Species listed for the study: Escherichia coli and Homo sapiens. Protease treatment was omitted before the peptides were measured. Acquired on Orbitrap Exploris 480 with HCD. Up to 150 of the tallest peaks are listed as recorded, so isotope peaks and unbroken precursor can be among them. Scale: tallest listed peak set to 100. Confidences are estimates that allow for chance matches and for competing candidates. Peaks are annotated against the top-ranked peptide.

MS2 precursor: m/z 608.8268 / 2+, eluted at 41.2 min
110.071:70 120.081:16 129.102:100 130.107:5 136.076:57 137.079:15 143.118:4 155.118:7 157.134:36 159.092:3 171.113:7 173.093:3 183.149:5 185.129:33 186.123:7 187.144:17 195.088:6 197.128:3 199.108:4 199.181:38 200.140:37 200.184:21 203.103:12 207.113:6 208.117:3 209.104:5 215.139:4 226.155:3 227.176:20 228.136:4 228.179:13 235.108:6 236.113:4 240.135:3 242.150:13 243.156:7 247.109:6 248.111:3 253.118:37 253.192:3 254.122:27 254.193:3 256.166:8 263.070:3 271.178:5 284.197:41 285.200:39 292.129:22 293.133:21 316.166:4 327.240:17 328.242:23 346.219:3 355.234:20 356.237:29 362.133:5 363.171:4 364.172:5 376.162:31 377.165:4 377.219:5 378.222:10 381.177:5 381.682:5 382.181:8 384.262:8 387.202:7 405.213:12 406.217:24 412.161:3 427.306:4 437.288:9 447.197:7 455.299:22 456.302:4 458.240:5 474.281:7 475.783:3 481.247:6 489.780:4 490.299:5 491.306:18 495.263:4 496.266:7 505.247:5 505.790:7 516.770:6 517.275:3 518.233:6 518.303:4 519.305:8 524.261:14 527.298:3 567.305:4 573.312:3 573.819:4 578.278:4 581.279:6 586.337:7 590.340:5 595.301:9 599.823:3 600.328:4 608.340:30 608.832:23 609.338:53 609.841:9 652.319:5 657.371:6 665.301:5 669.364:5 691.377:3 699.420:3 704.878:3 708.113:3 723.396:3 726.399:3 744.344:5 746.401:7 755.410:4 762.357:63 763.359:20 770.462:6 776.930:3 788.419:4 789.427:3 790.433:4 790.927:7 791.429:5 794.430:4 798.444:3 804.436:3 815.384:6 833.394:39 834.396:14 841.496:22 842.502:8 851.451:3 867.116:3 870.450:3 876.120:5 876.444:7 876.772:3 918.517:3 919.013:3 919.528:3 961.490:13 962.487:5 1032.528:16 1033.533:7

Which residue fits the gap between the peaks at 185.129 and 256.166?
The gap amounts to 71.037; the matching residue is alanine (A) at residue mass 71.037.

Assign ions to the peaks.
immonium H 110.071; immonium F 120.081; immonium Y 136.076; immonium Y 13C 137.079; a2 157.134; b2 185.129; b3 256.166; internal-AKA 271.178; internal-APF 316.166; y3 376.162; y3 13C 377.165; b8-NH3 2+ 377.219; b4 384.262; internal-APFA 387.202; a5 427.306; b5-H2O 437.288; y4 447.197; b5 455.299; b5 13C 456.302; y9 2+ 481.247; b10 2+ 489.780; y10 2+ 516.770; y10 2+ 13C 517.275; y5 518.233; internal-PFAAH 524.261; y11 2+ 573.312; y11 2+ 13C 573.819; prec-H2O 2+ 599.823; prec-H2O 2+ 13C 600.328; prec 2+ 608.832; y6 665.301; b7 699.420; y7 762.357; y7 13C 763.359; b8 770.462; y8 833.394; y8 13C 834.396; b9 841.496; b9 13C 842.502; y9 961.490; y9 13C 962.487; y10 1032.528; y10 13C 1033.533

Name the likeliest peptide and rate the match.
ALAKAPFAAHGY (99%)

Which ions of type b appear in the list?
b2, b3, b4, b5, b7, b8, b9 and b10.

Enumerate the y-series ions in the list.
y3, y4, y5, y6, y7, y8, y9, y10 and y11.